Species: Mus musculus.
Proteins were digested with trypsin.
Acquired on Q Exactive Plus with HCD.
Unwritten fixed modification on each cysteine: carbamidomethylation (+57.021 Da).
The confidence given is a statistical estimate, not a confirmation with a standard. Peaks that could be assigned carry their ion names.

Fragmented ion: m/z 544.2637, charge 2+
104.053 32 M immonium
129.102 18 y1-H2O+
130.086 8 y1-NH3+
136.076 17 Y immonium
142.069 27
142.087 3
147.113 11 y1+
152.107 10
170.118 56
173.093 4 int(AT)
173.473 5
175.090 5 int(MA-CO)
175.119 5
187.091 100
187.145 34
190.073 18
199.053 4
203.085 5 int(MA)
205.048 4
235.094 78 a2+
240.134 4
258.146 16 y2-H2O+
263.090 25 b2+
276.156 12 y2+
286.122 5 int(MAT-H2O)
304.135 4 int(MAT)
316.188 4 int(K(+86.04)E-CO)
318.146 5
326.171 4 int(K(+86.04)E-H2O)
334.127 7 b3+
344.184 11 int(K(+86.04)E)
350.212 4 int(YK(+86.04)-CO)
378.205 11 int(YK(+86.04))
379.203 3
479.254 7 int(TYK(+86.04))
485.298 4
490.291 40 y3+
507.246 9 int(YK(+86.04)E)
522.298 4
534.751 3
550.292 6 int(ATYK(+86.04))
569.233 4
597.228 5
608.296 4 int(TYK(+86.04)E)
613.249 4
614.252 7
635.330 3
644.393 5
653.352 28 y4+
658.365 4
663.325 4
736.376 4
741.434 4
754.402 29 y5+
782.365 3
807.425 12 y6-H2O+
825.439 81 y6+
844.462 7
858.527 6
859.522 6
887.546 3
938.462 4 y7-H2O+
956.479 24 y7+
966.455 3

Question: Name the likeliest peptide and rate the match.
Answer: MMATYK(+86.04)EK [very likely]

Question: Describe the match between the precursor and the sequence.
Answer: Theory gives m/z 544.2618; the error is then +3.6 ppm.

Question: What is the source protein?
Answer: Succinate dehydrogenase [ubiquinone] iron-sulfur subunit, mitochondrial (Sdhb, Q9CQA3), residues 271 to 278.

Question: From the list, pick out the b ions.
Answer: b2 and b3.

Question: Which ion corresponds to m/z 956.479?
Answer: m/z: 956.479 | Ion: y7+ | Description: the last 7 residues (MATYKEK), charge 1+